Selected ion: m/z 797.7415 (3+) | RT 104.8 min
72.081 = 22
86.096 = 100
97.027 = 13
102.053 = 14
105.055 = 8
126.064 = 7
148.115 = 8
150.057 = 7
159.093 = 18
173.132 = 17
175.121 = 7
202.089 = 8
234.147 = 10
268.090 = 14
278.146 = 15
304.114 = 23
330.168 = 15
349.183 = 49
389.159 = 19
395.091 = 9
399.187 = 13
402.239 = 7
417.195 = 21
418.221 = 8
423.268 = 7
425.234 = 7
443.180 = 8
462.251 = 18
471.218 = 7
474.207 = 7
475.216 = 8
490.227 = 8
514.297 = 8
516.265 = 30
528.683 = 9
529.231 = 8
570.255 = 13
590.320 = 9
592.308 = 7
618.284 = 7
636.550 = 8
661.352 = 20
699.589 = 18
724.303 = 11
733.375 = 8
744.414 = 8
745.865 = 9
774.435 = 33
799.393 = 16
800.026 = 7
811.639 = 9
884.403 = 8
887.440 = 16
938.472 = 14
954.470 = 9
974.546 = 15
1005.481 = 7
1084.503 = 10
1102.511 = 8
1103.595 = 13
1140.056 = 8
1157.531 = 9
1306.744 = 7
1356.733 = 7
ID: DTSLVSDDAIASIESIIAQIDSK (prob. 99%)
Modifications: none
Formula: C101H171N25O41
Calculated mass: 2390.2064 Da
Backbone bonds with an ion: 11 of 22
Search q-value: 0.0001
Protein's organism: Methylotuvimicrobium alcaliphilum
Observed mass: 2390.203 Da
Order not fixed by the main ion series: D1-S3, S6-A9, I10-I13, S15-I16, I20-D21, S22-K23
Fragment ions: Imm-L/I at 86.10 | y7 at 774.44 | b5 at 516.27 | b3 at 304.11 | Imm-V at 72.08 | b4 at 417.20 | y6 at 661.35 | y4 at 462.25 | y9 at 974.55 | internal SIE at 330.17 | Imm-E at 102.05 | y18(2+) at 938.47 | y10 at 1103.60 | b4-H2O at 399.19 | y2 at 234.15 | b12-H2O at 1157.53 | y5 at 590.32 | y14(2+) at 744.41 | y13-H2O at 1356.73

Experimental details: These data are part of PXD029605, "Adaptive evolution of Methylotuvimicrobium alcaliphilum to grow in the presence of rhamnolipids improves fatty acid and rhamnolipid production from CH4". Organism of origin: Methylotuvimicrobium alcaliphilum 20Z. Sample conditions: material: cells; medium: Pi medium with methane. Protein cleavage by trypsin. Note that the instrument was 6550 iFunnel Q-TOF LC/MS.